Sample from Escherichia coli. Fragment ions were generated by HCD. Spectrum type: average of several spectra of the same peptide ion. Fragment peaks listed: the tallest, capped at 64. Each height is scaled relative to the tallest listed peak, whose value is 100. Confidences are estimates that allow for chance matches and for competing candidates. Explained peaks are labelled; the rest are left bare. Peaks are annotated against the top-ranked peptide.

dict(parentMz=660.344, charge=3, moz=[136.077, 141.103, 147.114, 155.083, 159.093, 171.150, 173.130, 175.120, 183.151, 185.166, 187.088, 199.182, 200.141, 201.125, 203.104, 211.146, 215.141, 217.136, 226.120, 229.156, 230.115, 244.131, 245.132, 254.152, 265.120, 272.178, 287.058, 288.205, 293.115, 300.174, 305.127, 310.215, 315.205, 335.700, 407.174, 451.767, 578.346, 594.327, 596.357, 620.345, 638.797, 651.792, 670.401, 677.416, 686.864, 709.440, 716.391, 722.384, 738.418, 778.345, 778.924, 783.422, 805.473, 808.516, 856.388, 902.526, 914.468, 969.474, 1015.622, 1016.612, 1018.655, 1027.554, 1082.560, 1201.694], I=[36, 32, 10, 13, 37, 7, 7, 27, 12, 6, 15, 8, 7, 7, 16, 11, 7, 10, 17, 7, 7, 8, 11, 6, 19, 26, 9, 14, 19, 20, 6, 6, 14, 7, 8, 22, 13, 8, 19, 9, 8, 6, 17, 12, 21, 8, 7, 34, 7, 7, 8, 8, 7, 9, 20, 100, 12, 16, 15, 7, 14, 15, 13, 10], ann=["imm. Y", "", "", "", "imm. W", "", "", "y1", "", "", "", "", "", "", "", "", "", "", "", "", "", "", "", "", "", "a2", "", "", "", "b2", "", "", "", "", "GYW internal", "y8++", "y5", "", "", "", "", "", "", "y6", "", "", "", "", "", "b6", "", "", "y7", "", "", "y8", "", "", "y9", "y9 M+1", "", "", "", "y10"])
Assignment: LWEEGYWLPQVAFGKR
ID confidence: 0.99
Elemental formula: C96H135N23O23
Explained intensity: 38%
From protein: Uncharacterized lipoprotein GfcD (gfcD, P75882)
Order not fixed by the main ion series: L1-W2, E3-Y6, A12-K15